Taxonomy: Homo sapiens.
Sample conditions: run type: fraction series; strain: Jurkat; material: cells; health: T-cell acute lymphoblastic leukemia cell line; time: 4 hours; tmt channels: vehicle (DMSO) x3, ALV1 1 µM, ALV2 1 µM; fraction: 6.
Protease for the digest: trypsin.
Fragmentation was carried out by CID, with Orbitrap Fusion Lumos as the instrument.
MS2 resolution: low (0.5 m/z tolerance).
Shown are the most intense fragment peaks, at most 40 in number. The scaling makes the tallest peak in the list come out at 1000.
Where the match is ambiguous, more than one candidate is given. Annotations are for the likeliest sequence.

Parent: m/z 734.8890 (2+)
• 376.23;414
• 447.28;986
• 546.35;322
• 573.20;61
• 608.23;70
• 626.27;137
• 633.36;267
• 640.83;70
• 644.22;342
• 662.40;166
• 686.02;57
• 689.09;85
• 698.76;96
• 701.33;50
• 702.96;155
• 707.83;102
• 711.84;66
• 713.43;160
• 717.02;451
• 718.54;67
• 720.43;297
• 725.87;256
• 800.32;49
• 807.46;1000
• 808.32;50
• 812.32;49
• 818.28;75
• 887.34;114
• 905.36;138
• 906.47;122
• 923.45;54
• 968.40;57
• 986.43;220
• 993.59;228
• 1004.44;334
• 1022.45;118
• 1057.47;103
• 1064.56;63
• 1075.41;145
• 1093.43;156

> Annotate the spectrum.
376.23 y1 +K(tmt); 447.28 y2 +A; 546.35 y3 +V; 633.36 y4 +S; 720.43 y5 +S; 807.46 y6 +S; 906.47 y7 +V; 993.59 y8 +S; 1064.56 y9 +A; 640.83 y11++ +SE; 662.40 b7; 923.45 b10 +SSS; 1022.45 b11 +V; 1093.43 b12 +A; 644.22 b7-H2O; 818.28 b9-H2O; 905.36 b10-H2O; 1004.44 b11-H2O; 1075.41 b12-H2O; 725.87 precursor-H2O++

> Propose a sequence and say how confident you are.
TSSEASVSSSVAK(tmt)
Conf.: near certain, 99%

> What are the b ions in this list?
b7, b10, b11 and b12.

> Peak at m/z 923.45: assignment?
At m/z 923.45 the ion is b10, which denotes the first 10 residues (TSSEASVSSS), charge 1+.